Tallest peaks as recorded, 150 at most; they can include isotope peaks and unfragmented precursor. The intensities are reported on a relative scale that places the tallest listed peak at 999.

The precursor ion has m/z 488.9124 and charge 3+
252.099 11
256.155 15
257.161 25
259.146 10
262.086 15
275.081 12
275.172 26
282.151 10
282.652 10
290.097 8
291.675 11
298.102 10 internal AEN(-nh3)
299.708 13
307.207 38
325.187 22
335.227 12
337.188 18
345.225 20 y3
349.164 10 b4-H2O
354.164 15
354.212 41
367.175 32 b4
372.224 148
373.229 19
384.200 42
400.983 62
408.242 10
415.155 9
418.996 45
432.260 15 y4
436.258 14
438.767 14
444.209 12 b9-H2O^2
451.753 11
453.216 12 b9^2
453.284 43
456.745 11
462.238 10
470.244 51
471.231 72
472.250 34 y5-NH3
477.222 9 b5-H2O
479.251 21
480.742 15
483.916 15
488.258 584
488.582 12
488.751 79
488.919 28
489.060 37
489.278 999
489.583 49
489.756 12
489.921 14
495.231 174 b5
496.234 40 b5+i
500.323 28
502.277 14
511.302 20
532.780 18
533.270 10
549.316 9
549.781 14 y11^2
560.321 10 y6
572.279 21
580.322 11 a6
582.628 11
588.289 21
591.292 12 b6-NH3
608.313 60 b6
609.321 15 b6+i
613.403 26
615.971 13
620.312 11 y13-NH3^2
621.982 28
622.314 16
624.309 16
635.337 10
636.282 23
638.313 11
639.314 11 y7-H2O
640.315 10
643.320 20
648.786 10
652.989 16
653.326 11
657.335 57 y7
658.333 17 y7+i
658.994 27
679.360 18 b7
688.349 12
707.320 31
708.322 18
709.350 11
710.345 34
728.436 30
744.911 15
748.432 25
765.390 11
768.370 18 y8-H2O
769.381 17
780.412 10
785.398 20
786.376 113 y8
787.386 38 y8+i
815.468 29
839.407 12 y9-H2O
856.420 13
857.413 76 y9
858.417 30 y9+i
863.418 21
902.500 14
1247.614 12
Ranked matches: {"HASAQIAEN(-nh3)AGSVAR": 0.75}
Precursor neutral mass: 1463.715 Da

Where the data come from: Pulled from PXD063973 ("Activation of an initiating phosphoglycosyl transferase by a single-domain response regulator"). The sample material stems from Myxococcus xanthus DK 1622. Sample details: strain: DK1622 background; material: cells. Digestion: trypsin. Instrument: Orbitrap Exploris 480 (fragmentation by HCD).